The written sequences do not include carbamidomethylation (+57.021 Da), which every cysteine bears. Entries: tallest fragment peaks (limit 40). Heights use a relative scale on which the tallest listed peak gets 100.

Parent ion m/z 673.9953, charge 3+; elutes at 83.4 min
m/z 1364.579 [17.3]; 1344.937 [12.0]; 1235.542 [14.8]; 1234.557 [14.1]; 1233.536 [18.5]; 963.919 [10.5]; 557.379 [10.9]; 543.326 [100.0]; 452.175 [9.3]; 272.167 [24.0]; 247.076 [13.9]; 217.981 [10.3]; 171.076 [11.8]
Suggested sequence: N(deam)MVDYHLIMDMIPAISR
Reliability: 0.90
Modifications: deamidation on N1
Formula: C88H142N22O26S3
Precursor mass error: +0.6 ppm
Share of listed intensity explained: 65%
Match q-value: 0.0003
Organism: Homo sapiens
Neutral mass: 2018.964 Da
Residues the ladder does not order: N1-M2, V3-D10, P13-R17
Annotation:
m/z 1364.579 [17.3] b11; 1344.937 [12.0] unknown; 1235.542 [14.8] unknown; 1234.557 [14.1] unknown; 1233.536 [18.5] b10; 963.919 [10.5] unknown; 557.379 [10.9] unknown; 543.326 [100.0] y5; 452.175 [9.3] unknown; 272.167 [24.0] y5++; 247.076 [13.9] b2; 217.981 [10.3] unknown; 171.076 [11.8] unknown

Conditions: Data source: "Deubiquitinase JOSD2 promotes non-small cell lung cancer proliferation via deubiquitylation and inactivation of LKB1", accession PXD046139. The sample derives from Homo sapiens. Sample details: material: cell lysate affinity pull-down. Protease for the digest: trypsin. How were the spectra acquired? On Q Exactive Plus, using HCD.